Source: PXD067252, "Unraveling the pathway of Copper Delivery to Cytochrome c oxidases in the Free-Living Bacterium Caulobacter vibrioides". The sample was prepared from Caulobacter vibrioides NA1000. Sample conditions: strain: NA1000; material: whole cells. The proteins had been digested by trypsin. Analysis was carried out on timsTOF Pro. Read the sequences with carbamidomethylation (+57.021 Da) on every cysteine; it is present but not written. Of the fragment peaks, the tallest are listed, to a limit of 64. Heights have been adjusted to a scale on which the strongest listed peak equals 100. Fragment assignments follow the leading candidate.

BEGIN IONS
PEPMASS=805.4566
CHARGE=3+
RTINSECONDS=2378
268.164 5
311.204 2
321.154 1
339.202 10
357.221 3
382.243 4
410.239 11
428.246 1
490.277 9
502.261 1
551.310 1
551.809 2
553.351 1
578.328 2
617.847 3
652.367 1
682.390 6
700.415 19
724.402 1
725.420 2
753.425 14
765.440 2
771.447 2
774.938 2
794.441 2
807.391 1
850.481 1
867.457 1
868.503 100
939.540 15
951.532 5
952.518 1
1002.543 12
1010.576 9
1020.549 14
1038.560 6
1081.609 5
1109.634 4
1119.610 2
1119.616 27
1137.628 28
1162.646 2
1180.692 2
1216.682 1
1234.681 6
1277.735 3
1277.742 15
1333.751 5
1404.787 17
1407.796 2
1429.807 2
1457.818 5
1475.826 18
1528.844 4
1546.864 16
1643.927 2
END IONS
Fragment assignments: 490.277: y4 | 700.415: y6 +PL | 771.447: y7 +A | 868.503: y8 +P | 939.540: y9 +A | 1010.576: y10 +A | 1081.609: y11 +A | 1180.692: y12 +V | 1277.735: y13 +P | 357.221: b3 +RVT | 553.351: b5 +PV | 682.390: b6 +E | 753.425: b7 +A | 850.481: b8 +P | 951.532: b9 +T | 1038.560: b10 +S | 1137.628: b11 +V | 1234.681: b12 +P | 617.847: b12^2 | 1333.751: b13 +V | 1404.787: b14 +A | 1475.826: b15 +A | 1546.864: b16 +A | 1643.927: b17 +P | 1020.549: b10-H2O | 1119.616: b11-H2O | 1216.682: b12-H2O | 1457.818: b15-H2O | 1528.844: b16-H2O | 1109.634: a11 | 268.164: internal-PVA | 339.202: internal-PVAA | 410.239: internal-PVAAA
Best match: RVTPVEAPTSVPVAAAPAPLPAFR, probability 99%
Formula: C111H180N30O30
Precursor mass error: -0.1 ppm
Matched intensity: 86%
Backbone bonds with an ion: 16 of 23
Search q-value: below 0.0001
From protein: Cell cycle regulatory protein GcrA (gcrA, A0A0H3C9J4)
Residues: 78-101
Order not fixed by the main ion series: R1-T3, P4-V5, P19-L20, P21-R24